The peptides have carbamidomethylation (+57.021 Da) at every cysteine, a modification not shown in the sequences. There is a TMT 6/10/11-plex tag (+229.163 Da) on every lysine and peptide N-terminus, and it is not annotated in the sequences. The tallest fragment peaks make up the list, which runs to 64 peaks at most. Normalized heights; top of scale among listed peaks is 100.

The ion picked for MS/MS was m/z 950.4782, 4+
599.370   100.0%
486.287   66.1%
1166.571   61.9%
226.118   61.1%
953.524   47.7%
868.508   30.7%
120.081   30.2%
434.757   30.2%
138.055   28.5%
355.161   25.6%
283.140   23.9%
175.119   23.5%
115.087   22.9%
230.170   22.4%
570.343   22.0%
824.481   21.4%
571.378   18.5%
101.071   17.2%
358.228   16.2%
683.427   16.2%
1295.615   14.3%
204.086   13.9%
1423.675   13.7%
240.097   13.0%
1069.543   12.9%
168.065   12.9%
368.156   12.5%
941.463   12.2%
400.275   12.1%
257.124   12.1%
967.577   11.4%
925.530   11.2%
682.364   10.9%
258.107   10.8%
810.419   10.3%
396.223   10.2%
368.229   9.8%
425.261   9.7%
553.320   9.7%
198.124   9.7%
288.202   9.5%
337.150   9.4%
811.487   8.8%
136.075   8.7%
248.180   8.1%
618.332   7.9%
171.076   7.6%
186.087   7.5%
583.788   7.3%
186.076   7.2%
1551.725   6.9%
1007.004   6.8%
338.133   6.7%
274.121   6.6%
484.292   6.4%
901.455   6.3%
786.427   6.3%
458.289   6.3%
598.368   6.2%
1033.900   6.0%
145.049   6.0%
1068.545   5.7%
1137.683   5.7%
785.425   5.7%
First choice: QQLPQEPQGLLCLEQQQQQEPQMQEQHLR
P(correct): 0.99
PTMs: only the fixed ones
Elemental formula: C157[13C]4H261N48[15N]O53S2
Calculated monoisotopic mass: 3797.8780 Da
Precursor mass error: +1.5 ppm
Explained intensity: 65%
Bonds covered: 16 of 28
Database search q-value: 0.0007
Neutral mass: 3797.884 Da
Residues the ladder does not order: P4-Q5, P7-Q17, P21-Q22
Matched peaks: imm(Q) = 101.07, y_1 = 175.12, int(QG) = 186.09, int(PQ-CO) = 198.12, int(PQ) = 226.12, cleaved tag = 230.17, int(QE-H2O) = 240.10, int(QQ) = 257.12, int(QE) = 258.11, int(LC) = 274.12, int(PQG) = 283.14, y_2 = 288.20, int(PQE-H2O) = 337.15, int(PQE) = 355.16, b_1 = 358.23, int(PQGL) = 396.22, y_3 = 425.26, a_2 = 458.29, b_2 = 486.29, y_4 = 553.32, a_3 = 571.38, y_9(2+) = 583.79, b_3 = 599.37, y_5 = 682.36, y_6 = 810.42, b_5 = 824.48, a_6 = 925.53, y_7 = 941.46, b_6 = 953.52, y_9 = 1166.57, y_10 = 1295.62, y_11 = 1423.68, y_12 = 1551.73

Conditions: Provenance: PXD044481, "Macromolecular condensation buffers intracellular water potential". This one is from Mus musculus. The sample: material: primary lung fibroblasts; tmt channels: control, hypoosmotic, hyperosmotic, low temperature, high temperature (duplicates) mixed in one run. Digestion was done with trypsin. MS2 spectra: HCD, acquired on Q Exactive.